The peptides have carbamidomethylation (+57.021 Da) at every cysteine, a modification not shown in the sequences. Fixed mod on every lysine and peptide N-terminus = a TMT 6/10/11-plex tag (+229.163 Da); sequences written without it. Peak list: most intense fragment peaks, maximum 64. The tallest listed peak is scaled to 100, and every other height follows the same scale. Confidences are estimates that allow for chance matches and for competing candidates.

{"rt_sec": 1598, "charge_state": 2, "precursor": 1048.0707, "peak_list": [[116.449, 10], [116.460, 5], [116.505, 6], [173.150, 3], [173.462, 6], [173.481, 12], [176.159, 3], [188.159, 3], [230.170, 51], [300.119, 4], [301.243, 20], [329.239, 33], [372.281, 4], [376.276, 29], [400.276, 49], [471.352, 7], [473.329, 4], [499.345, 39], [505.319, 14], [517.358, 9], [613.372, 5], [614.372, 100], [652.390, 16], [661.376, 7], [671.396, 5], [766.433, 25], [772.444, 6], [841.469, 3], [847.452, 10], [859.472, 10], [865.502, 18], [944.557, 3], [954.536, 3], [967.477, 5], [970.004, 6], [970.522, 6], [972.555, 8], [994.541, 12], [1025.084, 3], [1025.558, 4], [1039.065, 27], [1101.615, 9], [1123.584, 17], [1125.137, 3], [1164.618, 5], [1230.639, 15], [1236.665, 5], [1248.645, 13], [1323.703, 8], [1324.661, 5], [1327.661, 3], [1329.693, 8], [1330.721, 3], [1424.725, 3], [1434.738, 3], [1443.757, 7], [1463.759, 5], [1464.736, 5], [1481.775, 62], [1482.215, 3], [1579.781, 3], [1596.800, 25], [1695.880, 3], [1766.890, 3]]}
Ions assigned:
mz,ion
376.276,y1 +K
505.319,y2 +E
652.390,y3 +F
766.433,y4 +N
865.502,y5 +V
994.541,y6 +E
1123.584,y7 +E
1236.665,y8 +I
1323.703,y9 +S
1481.775,y11 +GT
1596.800,y12 +N(+0.98)
1695.880,y13 +V
1766.890,y14 +A
329.239,b1 +V
400.276,b2 +A
499.345,b3 +V
614.372,b4 +N(+0.98)
671.396,b5 +G
772.444,b6 +T
859.472,b7 +S
972.555,b8 +I
1101.615,b9 +E
1230.639,b10 +E
1443.757,b12 +VN
1463.759,y11-H2O
1464.736,y11-NH3
1579.781,y12-NH3
841.469,b7-H2O
954.536,b8-H2O
301.243,a1
372.281,a2
471.352,a3
944.557,a8
1039.065,precursor-H2O^2
230.170,tag ion
Sequences that fit: {"VAVN(+0.98)GTSIEEVNFEK": "99%"}
PTMs: deamidation on N4; Formula: C87[13C]8H153N19[15N]2O31; Intensity explained: 80%; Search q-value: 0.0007; Protein: Plasma membrane ATPase (PMA2, Q93Z22); Location: 9-23; Measured neutral mass: 2094.127 Da; Order taken from the database: none

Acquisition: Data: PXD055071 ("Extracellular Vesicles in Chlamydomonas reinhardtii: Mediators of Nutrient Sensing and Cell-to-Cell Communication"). The sample is from Chlamydomonas reinhardtii. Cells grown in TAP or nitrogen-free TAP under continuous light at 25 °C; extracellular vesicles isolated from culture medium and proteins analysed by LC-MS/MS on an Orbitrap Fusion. Experimental condition: material: extracellular vesicles from culture medium. Digested with trypsin. The mass spectrometer used was Orbitrap Fusion, with HCD as the fragmentation method.